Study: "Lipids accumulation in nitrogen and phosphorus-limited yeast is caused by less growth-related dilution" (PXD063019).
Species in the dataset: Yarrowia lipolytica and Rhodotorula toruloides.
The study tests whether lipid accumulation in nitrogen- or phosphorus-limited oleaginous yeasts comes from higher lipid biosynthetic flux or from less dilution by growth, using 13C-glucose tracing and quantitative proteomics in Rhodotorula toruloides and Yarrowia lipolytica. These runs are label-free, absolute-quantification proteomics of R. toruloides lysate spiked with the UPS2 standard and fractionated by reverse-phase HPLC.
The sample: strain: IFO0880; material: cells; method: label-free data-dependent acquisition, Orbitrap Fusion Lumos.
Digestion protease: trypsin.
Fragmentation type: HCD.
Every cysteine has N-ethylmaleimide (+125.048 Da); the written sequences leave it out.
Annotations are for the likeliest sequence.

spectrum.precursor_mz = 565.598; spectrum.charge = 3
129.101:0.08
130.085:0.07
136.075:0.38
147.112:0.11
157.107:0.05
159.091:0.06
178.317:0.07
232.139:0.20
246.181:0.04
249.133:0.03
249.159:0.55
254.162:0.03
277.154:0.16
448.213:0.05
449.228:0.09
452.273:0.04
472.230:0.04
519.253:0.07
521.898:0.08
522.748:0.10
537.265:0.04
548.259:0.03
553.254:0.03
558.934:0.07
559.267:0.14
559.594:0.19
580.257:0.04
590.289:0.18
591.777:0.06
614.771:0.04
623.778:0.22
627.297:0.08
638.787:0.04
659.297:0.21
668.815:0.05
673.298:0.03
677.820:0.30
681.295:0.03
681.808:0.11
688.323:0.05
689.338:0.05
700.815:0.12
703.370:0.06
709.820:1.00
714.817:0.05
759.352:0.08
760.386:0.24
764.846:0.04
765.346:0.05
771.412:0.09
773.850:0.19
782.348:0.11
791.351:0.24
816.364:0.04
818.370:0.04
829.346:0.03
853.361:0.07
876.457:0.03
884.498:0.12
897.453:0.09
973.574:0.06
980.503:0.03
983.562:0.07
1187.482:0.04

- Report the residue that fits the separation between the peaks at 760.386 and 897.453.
  Gap of 137.067 observed, consistent with residue mass 137.059 for histidine (H).

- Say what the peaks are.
  136.08 -> Imm-Y | 157.11 -> y1-H2O | 232.14 -> y2 | 249.16 -> a2 | 277.15 -> b2 | 448.21 -> y4 | 449.23 -> y9²⁺ | 519.25 -> y5 | 522.75 -> y10²⁺ | 548.26 -> y11-CH4SO²⁺ | 553.25 -> b10²⁺ | 559.59 -> prec-H2O³⁺ | 580.26 -> y11²⁺ | 590.29 -> y6 | 591.78 -> y12-CH4SO²⁺ | 614.77 -> y12-H2O²⁺ | 623.78 -> y12²⁺ | 627.30 -> y13-CH4SO²⁺ | 659.30 -> y13²⁺ | 677.82 -> y14-CH4SO²⁺ | 700.82 -> y14-H2O²⁺ | 703.37 -> y7 | 709.82 -> y14²⁺ | 759.35 -> y15-CH4SO²⁺ | 760.39 -> y8 | 782.35 -> y15-H2O²⁺ | 791.35 -> y15²⁺ | 897.45 -> y9

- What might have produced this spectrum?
  LYTASDM[+15.9949]HGIAATDGR
Estimated confidence: 99%

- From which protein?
  RHTO0S14e04632g1_1 (RHTO0S_14e04632g, A0A061BKI0, Rhodotorula toruloides), residues 725 to 740 (not unique: other genes encoding it, 3).

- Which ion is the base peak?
  Assignment for m/z 709.820: y14²⁺, i.e. the last 14 residues (TASDMHGIAATDGR), charge 2+.

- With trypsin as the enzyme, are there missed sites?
  None.

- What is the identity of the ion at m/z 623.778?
  m/z 623.778 corresponds to y12²⁺, i.e. the last 12 residues (SDMHGIAATDGR), charge 2+.